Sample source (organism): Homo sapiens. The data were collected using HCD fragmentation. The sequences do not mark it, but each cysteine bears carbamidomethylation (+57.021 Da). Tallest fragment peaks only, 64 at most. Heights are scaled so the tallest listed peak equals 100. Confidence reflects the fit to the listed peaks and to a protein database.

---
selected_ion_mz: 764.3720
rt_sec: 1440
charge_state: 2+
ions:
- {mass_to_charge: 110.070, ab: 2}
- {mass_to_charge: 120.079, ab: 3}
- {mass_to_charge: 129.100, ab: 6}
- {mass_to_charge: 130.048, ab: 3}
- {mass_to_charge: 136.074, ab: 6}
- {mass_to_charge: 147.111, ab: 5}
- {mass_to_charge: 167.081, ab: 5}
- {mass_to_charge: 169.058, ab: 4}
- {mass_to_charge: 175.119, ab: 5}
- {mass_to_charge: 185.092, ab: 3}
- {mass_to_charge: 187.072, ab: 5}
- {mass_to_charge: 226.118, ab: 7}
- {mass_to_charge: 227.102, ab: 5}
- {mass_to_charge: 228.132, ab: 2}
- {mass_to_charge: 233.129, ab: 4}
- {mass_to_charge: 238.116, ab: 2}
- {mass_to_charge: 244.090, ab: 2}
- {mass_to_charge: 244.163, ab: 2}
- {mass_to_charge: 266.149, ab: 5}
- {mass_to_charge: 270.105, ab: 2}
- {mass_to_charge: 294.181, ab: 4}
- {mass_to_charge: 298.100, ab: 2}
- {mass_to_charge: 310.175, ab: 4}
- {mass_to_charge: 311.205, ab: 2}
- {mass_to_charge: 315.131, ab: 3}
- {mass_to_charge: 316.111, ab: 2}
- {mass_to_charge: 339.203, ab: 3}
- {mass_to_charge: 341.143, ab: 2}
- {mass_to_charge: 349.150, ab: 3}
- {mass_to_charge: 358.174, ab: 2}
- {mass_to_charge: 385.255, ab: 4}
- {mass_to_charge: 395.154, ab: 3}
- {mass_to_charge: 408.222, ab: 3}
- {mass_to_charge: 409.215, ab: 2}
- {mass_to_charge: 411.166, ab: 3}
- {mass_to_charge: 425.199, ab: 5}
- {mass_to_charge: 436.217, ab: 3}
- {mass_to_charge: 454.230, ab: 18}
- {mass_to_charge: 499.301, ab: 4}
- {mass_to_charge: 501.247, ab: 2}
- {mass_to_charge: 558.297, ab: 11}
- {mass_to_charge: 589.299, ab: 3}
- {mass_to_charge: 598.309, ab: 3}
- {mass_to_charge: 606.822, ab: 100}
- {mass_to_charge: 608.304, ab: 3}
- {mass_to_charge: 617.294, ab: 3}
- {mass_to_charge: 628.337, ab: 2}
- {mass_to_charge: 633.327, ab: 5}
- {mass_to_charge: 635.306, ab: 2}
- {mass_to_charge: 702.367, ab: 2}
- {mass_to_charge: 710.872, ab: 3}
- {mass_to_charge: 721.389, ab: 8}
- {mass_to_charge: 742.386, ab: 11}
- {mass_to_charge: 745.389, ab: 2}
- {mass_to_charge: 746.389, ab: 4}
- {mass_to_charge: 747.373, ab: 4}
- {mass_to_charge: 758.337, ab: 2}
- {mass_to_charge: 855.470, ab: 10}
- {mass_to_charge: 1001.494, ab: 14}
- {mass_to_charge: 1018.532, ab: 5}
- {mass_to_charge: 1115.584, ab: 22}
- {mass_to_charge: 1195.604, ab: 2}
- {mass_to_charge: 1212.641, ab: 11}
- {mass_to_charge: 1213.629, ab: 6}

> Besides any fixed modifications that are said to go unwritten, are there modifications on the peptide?
Modifications to report: none.

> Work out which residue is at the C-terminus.
Arginine, written R.

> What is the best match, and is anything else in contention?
{"EGEPPYLNENPLR": "99%"}

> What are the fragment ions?
606.822	y10^2
1115.584	y9
454.230	int(ENPL)
1212.641	y10
558.297	y9^2
742.386	y6
855.470	y7
136.074	Y immonium
1018.532	y8
175.119	y1
187.072	b2
227.102	int(EP)
385.255	y3
499.301	y4
169.058	b2-18
617.294	int(PYLNE)
395.154	b4-18
598.309	y10-17^2
628.337	y5
316.111	b3
358.174	int(PPY)
298.100	b3-18
1195.604	y10-17
341.143	int(ENP)
228.132	int(LN)

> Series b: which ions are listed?
b2 and b3.

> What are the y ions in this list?
y1, y3, y4, y5, y6, y7, y8, y9 and y10.